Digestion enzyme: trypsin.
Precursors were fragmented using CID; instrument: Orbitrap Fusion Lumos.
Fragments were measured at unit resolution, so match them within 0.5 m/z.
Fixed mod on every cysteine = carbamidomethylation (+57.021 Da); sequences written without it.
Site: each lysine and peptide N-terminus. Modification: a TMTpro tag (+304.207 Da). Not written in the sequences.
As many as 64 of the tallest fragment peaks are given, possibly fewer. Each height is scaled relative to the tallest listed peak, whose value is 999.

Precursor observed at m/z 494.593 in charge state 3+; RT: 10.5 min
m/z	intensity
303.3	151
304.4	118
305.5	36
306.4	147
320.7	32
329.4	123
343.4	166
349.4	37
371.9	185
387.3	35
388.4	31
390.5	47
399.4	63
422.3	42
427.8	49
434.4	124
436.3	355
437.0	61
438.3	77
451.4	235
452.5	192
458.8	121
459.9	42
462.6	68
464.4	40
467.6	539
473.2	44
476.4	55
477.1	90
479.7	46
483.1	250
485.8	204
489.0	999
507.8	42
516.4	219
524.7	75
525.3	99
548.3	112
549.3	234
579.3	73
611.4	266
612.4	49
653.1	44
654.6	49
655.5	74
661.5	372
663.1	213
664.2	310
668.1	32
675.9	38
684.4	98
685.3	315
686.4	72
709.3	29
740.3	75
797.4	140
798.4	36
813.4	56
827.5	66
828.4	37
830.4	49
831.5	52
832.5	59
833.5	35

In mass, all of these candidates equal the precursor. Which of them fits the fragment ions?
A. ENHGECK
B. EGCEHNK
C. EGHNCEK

Best fit: A
b and y ions with a match: 15 for A, 6 for B and 7 for C.

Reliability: almost certain
Interpreted peaks:
  306.4 y2++ or y5-H2O+++
  343.4 b3++
  371.9 b4++
  399.4 y4++
  434.4 b1 or y1-NH3
  436.3 b5++
  451.4 y1
  458.8 y5-H2O++
  467.6 y5++
  489.0 p-H2O+++
  516.4 b6++
  548.3 b2
  611.4 y2
  612.4 y2 13C
  685.3 b3
  686.4 b3 13C
  740.3 y3
  797.4 y4
  798.4 y4 13C